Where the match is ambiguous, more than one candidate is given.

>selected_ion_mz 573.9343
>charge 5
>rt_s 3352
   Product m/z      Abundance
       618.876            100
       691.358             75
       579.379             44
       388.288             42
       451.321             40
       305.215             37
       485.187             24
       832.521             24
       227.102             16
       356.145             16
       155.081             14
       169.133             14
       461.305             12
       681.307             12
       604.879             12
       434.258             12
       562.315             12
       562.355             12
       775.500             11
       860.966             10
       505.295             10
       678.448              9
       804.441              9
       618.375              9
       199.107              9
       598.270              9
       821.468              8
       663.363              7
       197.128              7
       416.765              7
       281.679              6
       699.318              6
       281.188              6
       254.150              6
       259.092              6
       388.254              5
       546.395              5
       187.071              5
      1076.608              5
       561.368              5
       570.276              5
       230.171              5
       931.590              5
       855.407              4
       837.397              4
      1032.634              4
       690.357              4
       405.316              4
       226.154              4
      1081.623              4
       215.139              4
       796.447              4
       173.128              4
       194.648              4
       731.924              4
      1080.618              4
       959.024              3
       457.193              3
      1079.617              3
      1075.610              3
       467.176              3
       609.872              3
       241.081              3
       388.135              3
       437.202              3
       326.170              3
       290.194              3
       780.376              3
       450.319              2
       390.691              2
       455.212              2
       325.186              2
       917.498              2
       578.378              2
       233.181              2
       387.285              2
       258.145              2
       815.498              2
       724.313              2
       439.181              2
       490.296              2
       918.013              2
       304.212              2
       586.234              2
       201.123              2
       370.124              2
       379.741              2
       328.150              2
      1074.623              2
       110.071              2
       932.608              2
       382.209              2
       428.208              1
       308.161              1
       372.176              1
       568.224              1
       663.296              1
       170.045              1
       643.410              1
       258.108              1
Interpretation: [TMTpro]-EAGELK[TMTpro]PEEEITVGPVQK[TMTpro]
Confidence: 0.99
Mods: a TMTpro tag on the N-terminus, a TMTpro tag on K6 and a TMTpro tag on K18
Monoisotopic mass: 2864.6317 Da
Intensity explained: 75%
Bond coverage: 16 of 17
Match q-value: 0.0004
Precursor neutral mass: 2864.635 Da
Residues the ladder does not order: P7-E8
Ion assignments:
618.876: b6++
691.358: b4
579.379: y2
451.321: y1
305.215: whole tag
485.187: internal PEEE
832.521: y5
227.102: internal PE
356.145: internal PEE
155.081: internal GP
169.133: internal PV-CO
434.258: b1
562.315: b3
562.355: y2-NH3
775.500: y4
860.966: b10++
505.295: b2
678.448: y3
804.441: b5
199.107: internal PE-CO
598.270: internal PEEEI
663.363: a4
197.128: internal PV
416.765: y5++
281.679: y2-NH3++
699.318: internal PEEEIT
254.150: internal VGP
259.092: internal EE
388.254: y4++
546.395: internal LK[TMTpro]
187.071: internal GE
561.368: y2-H2O
931.590: y6
1032.634: y7
215.139: internal IT
796.447: b9++
173.128: internal TV-CO
731.924: b8++
959.024: b12-H2O++
609.872: b6-H2O++
241.081: internal EE-H2O
388.135: internal EEE
290.194: y2++
325.186: internal PVQ
258.145: internal TVG
815.498: y5-NH3
201.123: internal TV
370.124: internal EEE-H2O
379.741: y4-NH3++
382.209: internal GPVQ
372.176: internal EEI
258.108: internal AGE

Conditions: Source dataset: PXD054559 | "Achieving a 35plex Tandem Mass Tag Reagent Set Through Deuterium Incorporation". Organism(s): Homo sapiens. Proteins were proteolysed with trypsin. Fragmentation: HCD.